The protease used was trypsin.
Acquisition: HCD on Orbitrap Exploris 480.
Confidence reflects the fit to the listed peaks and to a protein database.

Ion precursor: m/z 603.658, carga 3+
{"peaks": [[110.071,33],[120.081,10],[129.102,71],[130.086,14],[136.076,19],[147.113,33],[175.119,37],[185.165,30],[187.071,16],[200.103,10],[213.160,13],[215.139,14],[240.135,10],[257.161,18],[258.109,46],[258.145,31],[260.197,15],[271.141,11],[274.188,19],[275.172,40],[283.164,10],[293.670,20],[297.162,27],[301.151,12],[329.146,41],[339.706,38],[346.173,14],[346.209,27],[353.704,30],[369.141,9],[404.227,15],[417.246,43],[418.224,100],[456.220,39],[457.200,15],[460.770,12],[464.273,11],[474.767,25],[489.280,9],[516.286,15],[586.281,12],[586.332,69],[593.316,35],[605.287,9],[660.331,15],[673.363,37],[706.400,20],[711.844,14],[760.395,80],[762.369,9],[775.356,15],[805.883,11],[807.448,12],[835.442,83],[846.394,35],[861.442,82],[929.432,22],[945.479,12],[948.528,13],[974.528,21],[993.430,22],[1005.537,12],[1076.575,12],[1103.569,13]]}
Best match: LGRHEIEITSSPNSLR, 0.99
Calculated monoisotopic mass: 1807.9541 Da
Intensity explained: 47%
Labelled peaks: 418.224 [b7^2+], 835.442 [b7], 861.442 [y8], 760.395 [y7], 586.332 [y5], 673.363 [y6], 175.119 [y1], 593.316 [b5], 110.071 [Imm-H], 353.704 [b6^2+], 297.162 [b5^2+], 474.767 [b8^2+], 974.528 [y9], 706.400 [b6], 293.670 [y5^2+], 516.286 [b9-H2O^2+], 215.139 [internal IT], 948.528 [b8], 1103.569 [y10], 807.448 [a7], 464.273 [b4], 489.280 [y4]